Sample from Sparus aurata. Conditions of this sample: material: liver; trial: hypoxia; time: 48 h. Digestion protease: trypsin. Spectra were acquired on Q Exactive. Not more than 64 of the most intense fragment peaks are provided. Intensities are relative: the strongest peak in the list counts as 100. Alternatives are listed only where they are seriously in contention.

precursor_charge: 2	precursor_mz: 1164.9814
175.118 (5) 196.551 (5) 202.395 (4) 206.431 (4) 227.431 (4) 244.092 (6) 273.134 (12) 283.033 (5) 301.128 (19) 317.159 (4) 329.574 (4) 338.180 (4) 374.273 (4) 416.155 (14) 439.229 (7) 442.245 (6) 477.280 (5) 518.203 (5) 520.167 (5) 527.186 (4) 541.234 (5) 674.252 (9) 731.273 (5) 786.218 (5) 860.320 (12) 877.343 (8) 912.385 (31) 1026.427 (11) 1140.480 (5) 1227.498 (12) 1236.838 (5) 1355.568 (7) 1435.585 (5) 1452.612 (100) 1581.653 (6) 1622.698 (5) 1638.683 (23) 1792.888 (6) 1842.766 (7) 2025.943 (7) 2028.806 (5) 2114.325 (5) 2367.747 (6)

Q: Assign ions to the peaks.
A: y1 175.12; y2 338.18; y3 439.23; y7 912.39; y8 1026.43; y9 1140.48; y10 1227.50; y12 1355.57; y13 1452.61; y14 1581.65; y15 1638.68; y17 1842.77; b2 301.13; b3 416.16; b8 877.34; y13-NH3 1435.59; b5-NH3 527.19; b6-NH3 674.25; b7-NH3 731.27; b8-NH3 860.32; a2 273.13; int(DAG) 244.09; int(PGASNN) 541.23

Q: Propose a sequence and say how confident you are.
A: NWDAGFGEPGASNNPC[Carbamidomethyl]SETYR
Confidence in the match: firm, 99%

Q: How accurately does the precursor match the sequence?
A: The m/z calculates to 1164.9824, so the error is -0.8 ppm.